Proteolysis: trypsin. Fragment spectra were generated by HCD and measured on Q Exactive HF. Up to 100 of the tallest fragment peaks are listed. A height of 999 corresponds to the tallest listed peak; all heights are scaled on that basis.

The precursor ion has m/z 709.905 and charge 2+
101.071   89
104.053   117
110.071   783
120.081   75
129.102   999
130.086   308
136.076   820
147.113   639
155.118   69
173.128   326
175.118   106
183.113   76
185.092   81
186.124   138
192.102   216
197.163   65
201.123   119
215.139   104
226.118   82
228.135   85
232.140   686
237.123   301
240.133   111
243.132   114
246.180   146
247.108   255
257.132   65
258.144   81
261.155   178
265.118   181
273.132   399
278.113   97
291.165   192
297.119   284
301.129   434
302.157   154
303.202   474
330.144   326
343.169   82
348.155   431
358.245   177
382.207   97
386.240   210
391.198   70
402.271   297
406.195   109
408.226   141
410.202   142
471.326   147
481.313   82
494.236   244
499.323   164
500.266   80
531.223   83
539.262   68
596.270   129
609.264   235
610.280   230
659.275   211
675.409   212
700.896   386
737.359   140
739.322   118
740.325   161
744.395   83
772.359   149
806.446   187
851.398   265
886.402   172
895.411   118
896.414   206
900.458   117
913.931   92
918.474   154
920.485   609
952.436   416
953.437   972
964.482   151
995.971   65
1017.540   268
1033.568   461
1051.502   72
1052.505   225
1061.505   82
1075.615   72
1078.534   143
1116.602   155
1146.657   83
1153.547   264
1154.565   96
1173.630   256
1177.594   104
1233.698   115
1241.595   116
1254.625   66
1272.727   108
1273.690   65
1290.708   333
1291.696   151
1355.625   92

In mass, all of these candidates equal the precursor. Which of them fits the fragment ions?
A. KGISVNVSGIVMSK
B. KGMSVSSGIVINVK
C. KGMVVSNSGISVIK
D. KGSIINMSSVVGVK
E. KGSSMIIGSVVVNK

The answer is KGSIINMSSVVGVK, option D.

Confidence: 99%
Assignments: 104.053 Imm-M; 129.102 y1-H2O+; 130.086 y1-NH3+; 147.113 y1+; 186.124 b2+; 240.133 int(GSI-H2O); 246.180 y2+; 258.144 int(GSI); 303.202 y3+; 358.245 a4+; 386.240 b4+; 402.271 y4+; 471.326 a5+; 481.313 b5-H2O+; 499.323 b5+; 500.266 b10-H2O++; 675.409 y7+; 700.896 parent-H2O++; 806.446 y8+; 900.458 b9-H2O+; 918.474 b9+; 920.485 y9+; 1017.540 b10+; 1033.568 y10+; 1116.602 b11+; 1146.657 y11+; 1173.630 b12+; 1233.698 y12+; 1273.690 y13-NH3+; 1290.708 y13+
Probable second peptide in the scan: HYTEQLNYNLNKDFDGR (3+, m/z 709.67): 175.118 y1+; 232.140 y2+; 301.129 b2+; 494.236 y4+; 531.223 b4+; 609.264 y5+; 659.275 b5+; 737.359 y6+; 772.359 b6+; 851.398 y7+; 886.402 b7+; 964.482 y8+; 1078.534 y9+; 1241.595 y10+; 1355.625 y11+